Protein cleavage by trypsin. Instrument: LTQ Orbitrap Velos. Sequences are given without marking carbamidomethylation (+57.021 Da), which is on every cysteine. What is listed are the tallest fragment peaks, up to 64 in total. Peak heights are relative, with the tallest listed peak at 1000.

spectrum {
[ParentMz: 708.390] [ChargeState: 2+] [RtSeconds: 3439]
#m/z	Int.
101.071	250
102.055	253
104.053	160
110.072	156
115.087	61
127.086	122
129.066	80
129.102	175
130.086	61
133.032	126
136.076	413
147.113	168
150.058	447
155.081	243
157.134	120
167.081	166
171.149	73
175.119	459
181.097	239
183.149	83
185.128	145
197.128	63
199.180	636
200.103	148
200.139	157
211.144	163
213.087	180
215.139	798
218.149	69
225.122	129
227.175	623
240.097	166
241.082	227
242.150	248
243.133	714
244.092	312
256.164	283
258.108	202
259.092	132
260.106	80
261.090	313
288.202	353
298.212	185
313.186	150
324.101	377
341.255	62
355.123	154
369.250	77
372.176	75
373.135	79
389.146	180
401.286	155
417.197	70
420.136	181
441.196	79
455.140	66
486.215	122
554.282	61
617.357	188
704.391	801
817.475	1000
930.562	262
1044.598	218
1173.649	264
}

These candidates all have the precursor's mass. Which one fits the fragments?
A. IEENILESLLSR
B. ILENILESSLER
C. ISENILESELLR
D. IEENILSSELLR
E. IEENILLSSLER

Result: D, IEENILSSELLR. Matches among the b and y ions: 9 for A, 2 for B, 4 for C, 12 for D and 9 for E.

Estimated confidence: firm
Interpreted peaks: 102.055: imm E, 175.119: y1, 215.139: a2, 225.122: b2-H2O, 243.133: b2, 288.202: y2, 355.123: int(EEN-H2O), 372.176: b3, 373.135: int(EEN), 401.286: y3, 417.197: int(LSSE), 486.215: b4, 617.357: y5, 704.391: y6, 817.475: y7, 930.562: y8, 1044.598: y9, 1173.649: y10